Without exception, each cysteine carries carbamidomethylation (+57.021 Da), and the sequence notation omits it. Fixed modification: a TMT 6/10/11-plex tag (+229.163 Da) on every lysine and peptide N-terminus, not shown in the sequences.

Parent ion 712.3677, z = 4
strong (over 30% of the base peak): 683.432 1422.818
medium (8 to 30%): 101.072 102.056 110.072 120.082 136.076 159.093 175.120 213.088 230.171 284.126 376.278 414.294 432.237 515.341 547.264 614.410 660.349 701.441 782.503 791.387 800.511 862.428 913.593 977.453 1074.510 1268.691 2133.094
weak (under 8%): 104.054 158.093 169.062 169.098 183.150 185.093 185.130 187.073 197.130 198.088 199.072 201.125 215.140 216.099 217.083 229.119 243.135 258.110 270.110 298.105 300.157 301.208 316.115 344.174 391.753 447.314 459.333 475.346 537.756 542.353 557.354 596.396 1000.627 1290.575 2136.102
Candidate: ALTVSVLSQEGELDTPDAMIDAWR (confident)
Monoisotopic mass: 2845.4371 Da; Share of listed intensity explained: 66%; Backbone bonds with an ion: 17 of 23; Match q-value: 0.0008; Organism: Cupriavidus necator; Observed mass: 2845.442 Da; Residues the ladder does not order: Q9-L13, D14-T15, A22-W23
Peak annotations:
mz,ion
175.120,y_1
432.237,y_3
547.264,y_4
660.349,y_5
791.387,y_6
862.428,y_7
977.453,y_8
1074.510,y_9
537.756,y_9++
1290.575,y_11
301.208,b_1
414.294,b_2
515.341,b_3
614.410,b_4
701.441,b_5
800.511,b_6
913.593,b_7
1000.627,b_8
158.093,y_1-NH3
344.174,y_2-NH3
596.396,b_4-H2O
683.432,b_5-H2O
782.503,b_6-H2O
169.062,internal EG-H2O
185.093,internal PD-CO
187.073,internal EG
197.130,internal LT-H2O
198.088,internal SQ-H2O
199.072,internal DT-H2O
201.125,internal TV
213.088,internal PD
215.140,internal LT
216.099,internal SQ
217.083,internal DT
229.119,internal LD
243.135,internal EL
258.110,internal QE
284.126,internal PDA
298.105,internal EGE-H2O
300.157,internal GEL
316.115,internal EGE
101.072,Imm-Q
102.056,Imm-E
104.054,Imm-M
159.093,Imm-W
230.171,intact tag

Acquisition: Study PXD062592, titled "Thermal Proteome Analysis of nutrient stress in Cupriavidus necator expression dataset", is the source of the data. The sample was taken from Cupriavidus necator H16. Experimental condition: strain: H16; material: cells. Protein digestion was performed with trypsin. The data come from Q Exactive. Fragments with a clear isotope pattern were recalculated as singly charged ions.